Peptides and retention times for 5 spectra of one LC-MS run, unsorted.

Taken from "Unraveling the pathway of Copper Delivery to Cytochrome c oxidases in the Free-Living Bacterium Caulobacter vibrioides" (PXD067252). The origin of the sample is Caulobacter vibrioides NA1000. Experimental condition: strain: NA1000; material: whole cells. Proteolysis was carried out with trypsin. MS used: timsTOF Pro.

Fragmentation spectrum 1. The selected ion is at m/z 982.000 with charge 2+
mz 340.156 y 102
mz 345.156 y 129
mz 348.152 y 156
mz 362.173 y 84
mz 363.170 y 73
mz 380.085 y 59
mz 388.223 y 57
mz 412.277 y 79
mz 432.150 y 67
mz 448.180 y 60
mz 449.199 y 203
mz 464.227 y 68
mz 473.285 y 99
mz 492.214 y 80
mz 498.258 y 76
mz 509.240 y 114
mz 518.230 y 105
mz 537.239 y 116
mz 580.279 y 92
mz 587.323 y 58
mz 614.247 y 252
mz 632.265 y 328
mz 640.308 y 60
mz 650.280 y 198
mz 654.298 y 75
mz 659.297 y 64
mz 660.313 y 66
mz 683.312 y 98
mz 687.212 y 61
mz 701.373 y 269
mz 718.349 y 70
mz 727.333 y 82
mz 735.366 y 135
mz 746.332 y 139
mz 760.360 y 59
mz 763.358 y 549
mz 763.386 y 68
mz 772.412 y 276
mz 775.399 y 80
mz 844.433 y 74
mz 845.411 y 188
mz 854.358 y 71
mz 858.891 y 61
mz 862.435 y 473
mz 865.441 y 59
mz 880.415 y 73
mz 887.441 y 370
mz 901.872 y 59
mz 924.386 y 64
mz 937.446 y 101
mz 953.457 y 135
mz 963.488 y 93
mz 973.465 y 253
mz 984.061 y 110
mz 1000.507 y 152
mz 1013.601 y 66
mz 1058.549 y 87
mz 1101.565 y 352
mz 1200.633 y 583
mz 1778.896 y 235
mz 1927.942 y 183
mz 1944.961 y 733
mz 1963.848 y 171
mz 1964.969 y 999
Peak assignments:
mz,ion
473.285,y4
587.323,y5 +N
701.373,y6 +N
772.412,y7 +A
887.441,y8 +D
1000.507,y9 +L
1101.565,y10 +T
1200.633,y11 +V
1778.896,y16
348.152,b3 +SPY
449.199,b4 +T
650.280,b6 +SN
763.358,b7 +I
862.435,b8 +V
963.488,b9 +T
518.230,b5-H2O
632.265,b6-H2O
746.332,b7-NH3
844.433,b8-H2O
845.411,b8-NH3
1058.549,b10-H2O
735.366,a7
973.465,precursor-NH3(2+)
362.173,int PYT
Candidate: SPYTSNIVTLDANNNIAR (99%)
Eluted at 42.3 min

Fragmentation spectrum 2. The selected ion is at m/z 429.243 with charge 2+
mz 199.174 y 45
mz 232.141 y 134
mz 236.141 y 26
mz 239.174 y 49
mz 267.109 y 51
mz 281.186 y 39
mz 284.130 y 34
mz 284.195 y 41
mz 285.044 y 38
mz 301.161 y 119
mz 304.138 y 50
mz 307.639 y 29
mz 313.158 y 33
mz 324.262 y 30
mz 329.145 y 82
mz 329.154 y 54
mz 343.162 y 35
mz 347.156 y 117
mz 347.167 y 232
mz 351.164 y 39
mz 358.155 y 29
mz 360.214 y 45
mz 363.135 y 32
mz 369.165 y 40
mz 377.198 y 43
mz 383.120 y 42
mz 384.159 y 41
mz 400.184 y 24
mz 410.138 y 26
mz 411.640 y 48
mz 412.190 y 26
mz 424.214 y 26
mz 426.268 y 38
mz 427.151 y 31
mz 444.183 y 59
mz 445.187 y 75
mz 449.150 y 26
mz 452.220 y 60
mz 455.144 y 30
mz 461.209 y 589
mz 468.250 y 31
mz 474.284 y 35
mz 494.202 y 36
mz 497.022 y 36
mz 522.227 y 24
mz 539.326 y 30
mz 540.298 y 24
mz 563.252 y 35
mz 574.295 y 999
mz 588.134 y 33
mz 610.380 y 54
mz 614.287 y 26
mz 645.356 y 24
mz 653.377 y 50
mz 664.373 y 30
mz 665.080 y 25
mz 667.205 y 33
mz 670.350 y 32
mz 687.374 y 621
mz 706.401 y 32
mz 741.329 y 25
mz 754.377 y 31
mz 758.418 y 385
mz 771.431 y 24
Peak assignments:
mz,ion
232.141,y2 +GR
347.167,y3 +N[Deamidated]
461.209,y4 +N
574.295,y5 +L
687.374,y6 +I
758.418,y7 +A
284.195,b3 +VAI
329.154,y3-H2O
444.183,y4-NH3
670.350,y6-NH3
343.162,int LNN[Deamidated]
400.184,int LNN[Deamidated]G
Candidate: VAILNN[Deamidated]GR (99%)
Eluted at 24.3 min

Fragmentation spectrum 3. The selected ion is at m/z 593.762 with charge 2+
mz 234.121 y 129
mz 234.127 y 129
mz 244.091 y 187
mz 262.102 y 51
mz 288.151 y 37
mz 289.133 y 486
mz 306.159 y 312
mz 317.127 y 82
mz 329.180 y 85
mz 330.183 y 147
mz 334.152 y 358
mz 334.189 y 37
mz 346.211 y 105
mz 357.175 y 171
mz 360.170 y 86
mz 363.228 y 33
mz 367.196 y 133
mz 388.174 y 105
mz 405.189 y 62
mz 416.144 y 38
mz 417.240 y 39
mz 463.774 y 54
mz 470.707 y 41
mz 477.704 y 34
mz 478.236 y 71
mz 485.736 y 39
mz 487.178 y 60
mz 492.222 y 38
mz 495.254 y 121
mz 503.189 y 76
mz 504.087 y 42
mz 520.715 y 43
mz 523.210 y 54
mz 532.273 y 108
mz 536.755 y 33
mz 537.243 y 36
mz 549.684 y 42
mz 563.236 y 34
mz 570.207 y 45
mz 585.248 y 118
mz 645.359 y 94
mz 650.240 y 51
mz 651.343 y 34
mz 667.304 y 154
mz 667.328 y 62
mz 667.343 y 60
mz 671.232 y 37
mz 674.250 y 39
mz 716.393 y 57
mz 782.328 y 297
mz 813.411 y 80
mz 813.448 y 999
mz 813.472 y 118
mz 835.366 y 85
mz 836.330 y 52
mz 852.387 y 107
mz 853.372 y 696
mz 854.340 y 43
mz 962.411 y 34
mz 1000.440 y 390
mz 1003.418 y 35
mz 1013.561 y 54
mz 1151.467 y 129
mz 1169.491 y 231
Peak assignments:
mz,ion
367.196,y3 +YGK
495.254,y4 +Q
667.304,y6 +GN[Deamidated]
782.328,y7 +D
853.372,y8 +A
1000.440,y9 +F
334.152,b2 +WF
405.189,b3 +A
478.236,y4-NH3
835.366,y8-H2O
836.330,y8-NH3
674.250,b6-H2O
306.159,a2
585.248,precursor-NH3(2+)
244.091,int ADG
Candidate: WFADGN[Deamidated]QYGK (95%)
Eluted at 28.8 min

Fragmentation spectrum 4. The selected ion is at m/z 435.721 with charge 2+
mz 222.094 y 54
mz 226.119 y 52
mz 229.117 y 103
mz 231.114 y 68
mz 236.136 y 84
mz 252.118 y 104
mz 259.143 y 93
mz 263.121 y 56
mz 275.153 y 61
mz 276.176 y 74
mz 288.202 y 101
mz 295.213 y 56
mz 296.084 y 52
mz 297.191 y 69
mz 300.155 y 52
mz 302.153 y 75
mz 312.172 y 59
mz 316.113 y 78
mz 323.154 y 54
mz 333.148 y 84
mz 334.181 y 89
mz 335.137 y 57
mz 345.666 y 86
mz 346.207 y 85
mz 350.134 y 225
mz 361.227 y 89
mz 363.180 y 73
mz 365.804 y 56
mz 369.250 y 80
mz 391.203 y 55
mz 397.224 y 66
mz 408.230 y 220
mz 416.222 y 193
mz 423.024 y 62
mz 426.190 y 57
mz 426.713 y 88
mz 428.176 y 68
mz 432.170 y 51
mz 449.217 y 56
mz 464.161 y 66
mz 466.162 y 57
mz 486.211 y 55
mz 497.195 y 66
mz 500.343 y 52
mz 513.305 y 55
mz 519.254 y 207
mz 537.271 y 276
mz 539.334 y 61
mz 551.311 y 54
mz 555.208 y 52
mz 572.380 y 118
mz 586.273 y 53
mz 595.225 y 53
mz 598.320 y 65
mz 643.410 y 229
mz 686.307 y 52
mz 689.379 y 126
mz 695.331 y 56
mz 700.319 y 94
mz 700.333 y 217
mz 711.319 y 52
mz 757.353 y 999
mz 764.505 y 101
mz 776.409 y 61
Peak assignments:
mz,ion
408.230,y3 +FNK
537.271,y4 +Q[Deamidated]
700.333,y5 +Y
757.353,y6 +G
334.181,b3 +LGY
391.203,y3-NH3
426.713,precursor-H2O(2+)
350.134,int GYQ[Deamidated]
Candidate: LGYQ[Deamidated]FNK (95%)
Eluted at 26.0 min

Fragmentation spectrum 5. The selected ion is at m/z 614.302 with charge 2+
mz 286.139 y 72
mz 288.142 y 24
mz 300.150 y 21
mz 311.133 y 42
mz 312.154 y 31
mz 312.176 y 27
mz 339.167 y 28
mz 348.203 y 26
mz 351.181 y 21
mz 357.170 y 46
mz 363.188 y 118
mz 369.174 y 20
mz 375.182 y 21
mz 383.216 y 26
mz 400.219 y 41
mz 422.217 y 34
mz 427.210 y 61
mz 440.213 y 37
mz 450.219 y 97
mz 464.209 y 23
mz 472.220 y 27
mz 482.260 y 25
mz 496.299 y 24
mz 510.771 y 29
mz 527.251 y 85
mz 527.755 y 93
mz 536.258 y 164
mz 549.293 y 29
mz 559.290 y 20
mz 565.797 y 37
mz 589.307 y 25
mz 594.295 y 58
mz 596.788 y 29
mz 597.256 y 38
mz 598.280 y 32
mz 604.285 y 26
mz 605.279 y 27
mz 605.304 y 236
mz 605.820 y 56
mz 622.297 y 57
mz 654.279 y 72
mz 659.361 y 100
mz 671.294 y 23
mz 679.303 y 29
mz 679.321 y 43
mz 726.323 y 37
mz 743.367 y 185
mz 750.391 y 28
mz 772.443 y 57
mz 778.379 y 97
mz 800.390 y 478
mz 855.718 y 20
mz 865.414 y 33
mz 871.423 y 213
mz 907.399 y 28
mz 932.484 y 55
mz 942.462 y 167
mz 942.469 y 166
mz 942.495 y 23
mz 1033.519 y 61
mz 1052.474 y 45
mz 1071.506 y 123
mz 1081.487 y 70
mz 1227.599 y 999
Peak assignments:
mz,ion
363.188,y3 +TDK
450.219,y4 +S
549.293,y5 +V
743.367,y7 +HG
800.390,y8 +G
871.423,y9 +A
942.462,y10 +A
1071.506,y11 +E
536.258,y11(2+)
286.139,b3 +GVE
357.170,b4 +A
622.297,b7 +AGH
679.321,b8 +G
778.379,b9 +V
865.414,b10 +S
1081.487,b12 +TD
427.210,y9-H2O(2+)
527.251,y11-H2O(2+)
339.167,b4-H2O
604.285,b7-H2O
594.295,a7
750.391,a9
605.304,precursor-H2O(2+)
1227.599,precursor
527.755,y11-H2O(2+) iso1
Candidate: GVEAAGHGVSTDK (99%)
Eluted at 24.9 min